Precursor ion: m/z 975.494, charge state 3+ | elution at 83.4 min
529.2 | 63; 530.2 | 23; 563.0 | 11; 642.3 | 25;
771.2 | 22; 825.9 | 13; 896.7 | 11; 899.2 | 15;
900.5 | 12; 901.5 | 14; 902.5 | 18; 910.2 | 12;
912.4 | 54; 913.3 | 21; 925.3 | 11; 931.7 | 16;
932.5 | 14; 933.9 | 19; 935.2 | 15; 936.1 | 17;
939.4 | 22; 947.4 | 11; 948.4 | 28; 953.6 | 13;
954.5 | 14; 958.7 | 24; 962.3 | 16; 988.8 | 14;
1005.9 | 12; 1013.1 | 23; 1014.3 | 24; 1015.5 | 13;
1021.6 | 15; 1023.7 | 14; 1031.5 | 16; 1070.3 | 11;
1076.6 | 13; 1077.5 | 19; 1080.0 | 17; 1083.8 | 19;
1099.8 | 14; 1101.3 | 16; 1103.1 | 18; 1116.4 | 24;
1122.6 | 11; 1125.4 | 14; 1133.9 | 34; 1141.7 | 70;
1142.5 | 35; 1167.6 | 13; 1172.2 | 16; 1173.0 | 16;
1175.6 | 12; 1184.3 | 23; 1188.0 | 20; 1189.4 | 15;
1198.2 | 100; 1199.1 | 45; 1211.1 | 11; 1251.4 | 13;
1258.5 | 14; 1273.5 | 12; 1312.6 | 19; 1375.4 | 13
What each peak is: y4 529.2, y5 642.3, y6 771.2, y7 900.5, y8 1031.5, y16^2 1023.7, y18^2 1116.4, y19^2 1173.0, b11 1122.6, b17^2 947.4, b18^2 1013.1, b19^2 1077.5, b20^2 1141.7, b21^2 1198.2, y4 isotope 530.2
First choice: LPANALLGEENKGFYYLMQ(deam)ELPQER
Certainty: 55%
Could also be: LPANALLGEENKGFYYLMQELPQER with an M+1 precursor (30%); another sequence or form (15%)
Observed mass: 2923.460 Da

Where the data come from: The proteins had been digested by trypsin. The method of fragmentation was CID. Low-resolution MS/MS; allow 0.5 m/z on fragment masses.